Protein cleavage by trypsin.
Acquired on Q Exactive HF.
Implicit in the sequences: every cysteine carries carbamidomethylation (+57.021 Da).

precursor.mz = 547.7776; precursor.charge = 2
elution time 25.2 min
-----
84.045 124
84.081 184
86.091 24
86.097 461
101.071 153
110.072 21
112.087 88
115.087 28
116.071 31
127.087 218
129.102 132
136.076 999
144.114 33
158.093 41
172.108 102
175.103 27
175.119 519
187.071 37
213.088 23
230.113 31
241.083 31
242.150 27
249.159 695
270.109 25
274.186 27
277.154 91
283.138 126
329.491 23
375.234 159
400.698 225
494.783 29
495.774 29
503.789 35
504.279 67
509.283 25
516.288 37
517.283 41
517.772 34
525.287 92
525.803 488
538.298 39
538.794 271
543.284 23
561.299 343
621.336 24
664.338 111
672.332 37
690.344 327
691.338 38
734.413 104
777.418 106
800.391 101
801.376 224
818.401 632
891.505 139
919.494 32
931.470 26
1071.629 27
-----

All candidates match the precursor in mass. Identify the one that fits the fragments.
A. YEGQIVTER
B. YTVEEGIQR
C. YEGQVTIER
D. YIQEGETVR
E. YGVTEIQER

Candidate D.

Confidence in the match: almost certain
Annotated peaks: 175.119 [y1], 274.186 [y2], 375.234 [y3], 504.279 [y4], 561.299 [y5], 690.344 [y6], 818.401 [y7], 931.470 [y8], 277.154 [b2], 158.093 [y1-NH3], 543.284 [y5-H2O], 672.332 [y6-H2O], 800.391 [y7-H2O], 801.376 [y7-NH3], 400.698 [y7-H2O^2], 249.159 [a2], 187.071 [int EG], 242.150 [int IQ], 84.045 [Imm-E-H2O], 86.097 [Imm-L/I], 101.071 [Imm-Q], 112.087 [Imm-R-NH3], 136.076 [Imm-Y]